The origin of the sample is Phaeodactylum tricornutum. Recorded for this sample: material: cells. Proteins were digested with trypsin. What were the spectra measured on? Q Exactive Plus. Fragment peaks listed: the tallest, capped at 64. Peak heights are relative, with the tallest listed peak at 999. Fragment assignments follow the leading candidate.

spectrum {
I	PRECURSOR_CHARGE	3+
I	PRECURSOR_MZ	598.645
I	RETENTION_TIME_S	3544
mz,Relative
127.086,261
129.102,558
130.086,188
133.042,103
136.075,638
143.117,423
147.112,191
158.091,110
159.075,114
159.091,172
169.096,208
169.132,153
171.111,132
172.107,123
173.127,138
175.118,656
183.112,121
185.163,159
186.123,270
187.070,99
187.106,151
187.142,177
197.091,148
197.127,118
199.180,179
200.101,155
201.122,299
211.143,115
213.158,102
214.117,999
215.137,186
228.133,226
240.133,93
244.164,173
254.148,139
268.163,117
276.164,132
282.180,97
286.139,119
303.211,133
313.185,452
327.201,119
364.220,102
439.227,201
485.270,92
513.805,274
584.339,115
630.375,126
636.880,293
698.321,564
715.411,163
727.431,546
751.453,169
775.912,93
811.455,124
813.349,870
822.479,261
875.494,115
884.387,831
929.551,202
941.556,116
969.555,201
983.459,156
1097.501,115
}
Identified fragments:
b2 214.117
y6 813.349
y7 884.387
y1 175.118
immonium Y 136.075
y5 698.321
b3 313.185
internal IG-CO 143.117
a2 186.123
internal LN 228.133
y3 439.227
internal TL 215.137
internal TL-CO 187.142
internal VI-CO 185.163
y8 983.459
b2-NH3 197.091
internal IG 171.111
y2 276.164
b8 811.455
internal VAD 286.139
internal NVI 327.201
internal TL-H2O 197.127
y9 1097.501
b6 584.339
internal GT 159.075
y1-NH3 158.091
immonium C(cam) 133.042
internal VI 213.158
internal AD 187.070
Candidates:
  VNVIGTLNVADVC(cam)YTR 99%
PTMs: carbamidomethylation on C13
Chemical formula: C77H128N22O25S
Explained intensity: 56%
Protein: RmlD-like substrate binding domain-containing protein (PHATRDRAFT_23281, B7GAV2)
Position in protein: 79-94
Organism: Phaeodactylum tricornutum
Measured neutral mass: 1792.913 Da
Residues the ladder does not order: V1-N2, I4-T6, V12-C13